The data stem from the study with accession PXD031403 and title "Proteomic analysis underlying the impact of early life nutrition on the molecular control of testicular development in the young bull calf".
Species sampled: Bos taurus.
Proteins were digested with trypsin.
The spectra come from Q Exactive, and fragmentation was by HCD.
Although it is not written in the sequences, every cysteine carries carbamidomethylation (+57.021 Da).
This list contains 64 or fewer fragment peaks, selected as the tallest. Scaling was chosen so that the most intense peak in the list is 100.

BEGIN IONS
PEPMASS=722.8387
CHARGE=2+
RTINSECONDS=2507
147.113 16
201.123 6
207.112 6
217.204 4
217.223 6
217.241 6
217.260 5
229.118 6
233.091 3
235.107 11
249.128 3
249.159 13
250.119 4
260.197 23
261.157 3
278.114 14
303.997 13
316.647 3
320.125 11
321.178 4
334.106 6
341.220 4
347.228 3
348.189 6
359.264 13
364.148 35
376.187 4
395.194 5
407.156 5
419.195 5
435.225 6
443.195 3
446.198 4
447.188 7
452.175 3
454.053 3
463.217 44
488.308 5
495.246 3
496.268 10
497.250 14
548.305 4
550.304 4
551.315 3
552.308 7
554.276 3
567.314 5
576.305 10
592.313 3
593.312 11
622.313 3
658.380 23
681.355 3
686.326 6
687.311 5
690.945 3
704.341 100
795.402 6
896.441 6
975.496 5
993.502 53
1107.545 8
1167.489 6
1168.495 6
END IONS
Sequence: SSYNPTNNFSSVK
Conf.: 0.99
Precursor neutral mass: 1443.663 Da
Residues whose order the peaks leave open: S1-Y3, F9-V12
Peak assignments:
y1 147.113
b3-H2O 320.125
b4 452.175
y9^2+ 497.250
y10^2+ 554.276
y5 567.314
y6 681.355
y7 795.402
y8 896.441
y9-H2O 975.496
y9 993.502
y10 1107.545